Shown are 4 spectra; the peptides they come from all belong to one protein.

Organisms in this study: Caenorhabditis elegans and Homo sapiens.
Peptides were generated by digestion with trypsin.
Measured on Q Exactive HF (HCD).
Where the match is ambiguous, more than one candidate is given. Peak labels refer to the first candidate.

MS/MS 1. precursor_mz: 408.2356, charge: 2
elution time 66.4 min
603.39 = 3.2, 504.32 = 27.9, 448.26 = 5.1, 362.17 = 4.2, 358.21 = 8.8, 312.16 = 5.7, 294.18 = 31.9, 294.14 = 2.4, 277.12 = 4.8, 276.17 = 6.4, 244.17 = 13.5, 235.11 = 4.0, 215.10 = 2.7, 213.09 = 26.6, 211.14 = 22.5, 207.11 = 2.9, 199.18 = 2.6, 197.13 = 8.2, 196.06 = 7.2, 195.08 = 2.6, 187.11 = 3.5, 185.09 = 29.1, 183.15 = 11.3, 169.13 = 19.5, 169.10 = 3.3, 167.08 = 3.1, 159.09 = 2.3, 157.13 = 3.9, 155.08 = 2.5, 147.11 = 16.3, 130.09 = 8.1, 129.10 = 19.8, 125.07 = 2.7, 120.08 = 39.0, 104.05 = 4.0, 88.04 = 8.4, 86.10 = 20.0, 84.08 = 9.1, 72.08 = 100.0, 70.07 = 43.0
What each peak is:
* 147.11 = y1
* 294.18 = y2
* 504.32 = y4
* 603.39 = y5
* 213.09 = b2
* 312.16 = b3
* 129.10 = y1-H2O
* 130.09 = y1-NH3
* 276.17 = y2-H2O
* 195.08 = b2-H2O
* 294.14 = b3-H2O
* 88.04 = a1
* 185.09 = a2
* 169.13 = int. PV-CO
* 183.15 = int. PL-CO
* 197.13 = int. PV
* 211.14 = int. PL
* 358.21 = int. PLF
* 70.07 = imm(P)
* 72.08 = imm(V)
* 84.08 = imm(K-NH3)
* 86.10 = imm(L/I)
* 120.08 = imm(F)
What it could be:
1. DPVPLFK (95%)

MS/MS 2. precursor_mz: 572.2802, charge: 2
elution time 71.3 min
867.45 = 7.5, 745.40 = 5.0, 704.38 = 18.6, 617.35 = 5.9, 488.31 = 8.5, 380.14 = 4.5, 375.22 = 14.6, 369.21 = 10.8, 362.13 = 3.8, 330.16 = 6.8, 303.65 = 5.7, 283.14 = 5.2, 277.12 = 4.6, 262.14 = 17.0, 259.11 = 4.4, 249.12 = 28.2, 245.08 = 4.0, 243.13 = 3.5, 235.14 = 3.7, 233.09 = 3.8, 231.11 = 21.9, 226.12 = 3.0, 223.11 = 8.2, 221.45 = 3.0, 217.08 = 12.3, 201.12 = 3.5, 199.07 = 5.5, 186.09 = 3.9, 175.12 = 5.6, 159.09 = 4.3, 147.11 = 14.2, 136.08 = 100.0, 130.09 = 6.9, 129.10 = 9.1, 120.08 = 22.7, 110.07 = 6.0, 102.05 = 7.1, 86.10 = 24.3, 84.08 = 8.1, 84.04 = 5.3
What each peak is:
* 147.11 = y1
* 262.14 = y2
* 375.22 = y3
* 488.31 = y4
* 617.35 = y5
* 704.38 = y6
* 867.45 = y7
* 277.12 = b2
* 129.10 = y1-H2O
* 130.09 = y1-NH3
* 259.11 = b2-H2O
* 102.05 = a1
* 249.12 = a2
* 199.07 = int. SE-H2O
* 217.08 = int. SE
* 243.13 = int. EI
* 330.16 = int. SEI
* 362.13 = int. YSE-H2O
* 380.14 = int. YSE
* 84.04 = imm(E-H2O)
* 84.08 = imm(K-NH3)
* 86.10 = imm(L/I)
* 120.08 = imm(F)
* 136.08 = imm(Y)
What it could be:
1. EFYSEILDK (99%)

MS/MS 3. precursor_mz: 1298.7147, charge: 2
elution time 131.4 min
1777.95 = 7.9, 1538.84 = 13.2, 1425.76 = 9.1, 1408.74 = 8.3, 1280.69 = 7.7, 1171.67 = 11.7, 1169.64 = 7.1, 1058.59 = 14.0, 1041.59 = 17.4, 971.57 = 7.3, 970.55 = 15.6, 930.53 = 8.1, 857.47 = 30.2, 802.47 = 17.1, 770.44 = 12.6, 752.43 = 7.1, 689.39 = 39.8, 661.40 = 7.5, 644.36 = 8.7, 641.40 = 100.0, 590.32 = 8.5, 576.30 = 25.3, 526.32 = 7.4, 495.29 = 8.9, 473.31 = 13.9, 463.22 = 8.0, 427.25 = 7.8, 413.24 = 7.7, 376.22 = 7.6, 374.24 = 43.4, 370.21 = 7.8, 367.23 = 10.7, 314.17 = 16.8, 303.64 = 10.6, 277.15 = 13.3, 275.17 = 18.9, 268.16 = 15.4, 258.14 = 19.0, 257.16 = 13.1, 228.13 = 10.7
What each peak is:
* 275.17 = y2
* 374.24 = y3
* 473.31 = y4
* 641.40 = y6
* 770.44 = y7
* 857.47 = y8
* 970.55 = y9
* 1041.59 = y10
* 1169.64 = y11
* 1425.76 = y13
* 1538.84 = y14
* 277.15 = b2
* 376.22 = b3
* 576.30 = b5
* 689.39 = b6
* 802.47 = b7
* 930.53 = b8
* 1058.59 = b9
* 1171.67 = b10
* 257.16 = y2-H2O
* 258.14 = y2-NH3
* 752.43 = y7-H2O
* 1280.69 = y12-NH3
* 1408.74 = y13-NH3
* 1777.95 = y16-NH3
* 228.13 = int. VQ
* 268.16 = int. PAV
* 314.17 = int. AEL
* 367.23 = int. PAVV
* 370.21 = int. IQQ
* 413.24 = int. VAEL
* 427.25 = int. AELI
* 463.22 = int. YVAE
* 495.29 = int. PAVVQ
What it could be:
1. IYVAELIQQLQQQALSEPAVVQK (99%)

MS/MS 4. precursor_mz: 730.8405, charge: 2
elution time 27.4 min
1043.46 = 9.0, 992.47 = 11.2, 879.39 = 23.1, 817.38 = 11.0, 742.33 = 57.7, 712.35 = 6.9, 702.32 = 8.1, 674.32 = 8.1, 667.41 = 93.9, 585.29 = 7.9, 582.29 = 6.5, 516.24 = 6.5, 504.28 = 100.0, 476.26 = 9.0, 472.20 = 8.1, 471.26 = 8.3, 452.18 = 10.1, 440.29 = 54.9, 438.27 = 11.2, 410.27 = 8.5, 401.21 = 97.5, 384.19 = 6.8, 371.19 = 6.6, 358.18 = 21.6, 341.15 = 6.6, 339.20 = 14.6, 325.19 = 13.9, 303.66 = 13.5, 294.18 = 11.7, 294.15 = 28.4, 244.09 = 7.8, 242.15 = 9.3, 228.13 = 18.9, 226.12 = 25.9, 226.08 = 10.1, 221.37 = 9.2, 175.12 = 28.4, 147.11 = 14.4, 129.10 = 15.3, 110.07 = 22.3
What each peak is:
* 175.12 = y1
* 401.21 = y3
* 516.24 = y4
* 742.33 = y6
* 879.39 = y7
* 992.47 = y8
* 244.09 = b2
* 341.15 = b3
* 582.29 = b5
* 384.19 = y3-NH3
* 226.08 = b2-H2O
* 452.18 = b4-NH3
* 702.32 = b6-NH3
* 339.20 = int. PQL
* 476.26 = int. PQLH
* 110.07 = imm(H)
What it could be:
1. QDPQLHPEDPER (99%)

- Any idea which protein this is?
  Large ribosomal subunit protein bL28m (MRPL28, Q13084, Homo sapiens).

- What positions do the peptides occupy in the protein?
  EFYSEILDK (113-121), QDPQLHPEDPER (172-183), DPVPLFK (222-228), IYVAELIQQLQQQALSEPAVVQK (229-251).

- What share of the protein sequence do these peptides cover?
  The peptides include 51 of the 256 residues of the protein (20%).